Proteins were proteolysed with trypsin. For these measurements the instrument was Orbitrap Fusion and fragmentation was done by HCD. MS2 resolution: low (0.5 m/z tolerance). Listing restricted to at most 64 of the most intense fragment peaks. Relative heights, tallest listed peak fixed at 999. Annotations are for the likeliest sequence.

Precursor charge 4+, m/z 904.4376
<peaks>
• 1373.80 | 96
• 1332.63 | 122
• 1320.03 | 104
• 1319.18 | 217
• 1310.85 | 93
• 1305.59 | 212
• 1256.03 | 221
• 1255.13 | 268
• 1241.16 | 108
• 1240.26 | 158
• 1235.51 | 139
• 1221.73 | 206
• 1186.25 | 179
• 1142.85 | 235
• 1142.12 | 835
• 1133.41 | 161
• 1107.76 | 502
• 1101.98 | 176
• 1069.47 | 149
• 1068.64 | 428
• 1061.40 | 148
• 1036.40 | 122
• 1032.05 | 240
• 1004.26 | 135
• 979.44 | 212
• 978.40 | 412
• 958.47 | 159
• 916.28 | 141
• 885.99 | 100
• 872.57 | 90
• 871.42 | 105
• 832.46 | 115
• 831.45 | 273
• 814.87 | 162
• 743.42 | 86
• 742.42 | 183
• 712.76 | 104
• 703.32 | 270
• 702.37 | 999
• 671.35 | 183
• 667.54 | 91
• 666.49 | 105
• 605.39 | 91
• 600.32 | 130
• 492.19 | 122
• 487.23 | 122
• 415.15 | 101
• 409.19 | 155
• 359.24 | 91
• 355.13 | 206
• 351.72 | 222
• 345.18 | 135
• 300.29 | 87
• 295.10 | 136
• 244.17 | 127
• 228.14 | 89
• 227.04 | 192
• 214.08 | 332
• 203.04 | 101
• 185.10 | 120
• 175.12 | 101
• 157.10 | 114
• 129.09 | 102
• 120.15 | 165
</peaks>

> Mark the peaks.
[(175.12, "y1 +R"), (345.18, "y3 +GL"), (492.19, "y4 +F"), (605.39, "y5 +L"), (702.37, "y6 +P"), (351.72, "y6^2+"), (831.45, "y7 +E"), (978.40, "y8 +F"), (1235.51, "y10 +EQ"), (1332.63, "y11 +P"), (1061.40, "y17^2+"), (1240.26, "y21^2+"), (1032.05, "y26^3+"), (1107.76, "y28^3+ +NL"), (295.10, "b2 +FM[Oxidation]"), (409.19, "b3 +N"), (1068.64, "b18^2+"), (1142.12, "b19^2+ +F"), (1255.13, "b21^2+ +PE"), (1319.18, "b22^2+ +Q"), (157.10, "y1-H2O"), (712.76, "b18^3+ or b12^2+"), (1004.26, "b17^2+ or b25^3+"), (1305.59, "y22^2+ or b11-NH3"), (703.32, "y6 isotope"), (832.46, "y7 isotope"), (979.44, "y8 isotope")]

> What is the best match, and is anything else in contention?
FM[Oxidation]NLAFQHMADTAERLNEFPEQFEPLFGLR (prob. 99%)

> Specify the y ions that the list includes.
y1, y3, y4, y5, y6, y7, y8, y10, y11, y17, y21, y26 and y28.

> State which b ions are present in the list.
b2, b3, b18, b19, b21 and b22.

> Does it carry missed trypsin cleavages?
Missed sites: 1, after R15.

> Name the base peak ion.
m/z 702.37 is y6: the last 6 residues (PLFGLR), charge 1+.